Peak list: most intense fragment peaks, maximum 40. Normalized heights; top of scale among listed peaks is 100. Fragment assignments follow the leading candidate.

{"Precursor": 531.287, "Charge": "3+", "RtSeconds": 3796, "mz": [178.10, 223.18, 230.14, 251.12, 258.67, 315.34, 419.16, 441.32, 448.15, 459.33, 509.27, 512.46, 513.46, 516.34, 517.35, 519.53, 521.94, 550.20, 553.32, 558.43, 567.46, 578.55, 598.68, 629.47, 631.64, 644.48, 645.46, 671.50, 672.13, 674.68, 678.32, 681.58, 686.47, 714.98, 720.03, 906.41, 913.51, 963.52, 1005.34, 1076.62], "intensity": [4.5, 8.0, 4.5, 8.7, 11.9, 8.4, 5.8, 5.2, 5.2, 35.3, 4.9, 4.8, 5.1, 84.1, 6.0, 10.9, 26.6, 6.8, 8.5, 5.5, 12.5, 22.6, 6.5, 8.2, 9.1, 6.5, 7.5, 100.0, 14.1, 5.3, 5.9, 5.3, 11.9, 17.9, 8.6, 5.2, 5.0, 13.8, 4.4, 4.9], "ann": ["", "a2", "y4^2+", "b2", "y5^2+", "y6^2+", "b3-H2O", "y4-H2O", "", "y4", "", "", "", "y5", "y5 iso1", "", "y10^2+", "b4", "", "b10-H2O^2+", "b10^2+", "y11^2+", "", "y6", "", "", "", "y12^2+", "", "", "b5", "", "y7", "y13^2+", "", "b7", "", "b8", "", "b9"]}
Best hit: YSWLKDLGLGPTNK
Match confidence: 99%
Runners-up: none
Modified residues: none | Chemical formula: C74H114N18O21 | Calculated monoisotopic mass: 1590.8406 Da | Matched intensity: 78% | Bonds covered: 9 of 13 | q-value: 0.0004

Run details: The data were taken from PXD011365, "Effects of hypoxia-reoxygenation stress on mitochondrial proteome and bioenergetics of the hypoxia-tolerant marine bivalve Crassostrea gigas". The sample was prepared from Magallana gigas. The proteins underwent trypsin digestion. The fragments were produced by CID. Fragments were measured at unit resolution, so match them within 0.5 m/z.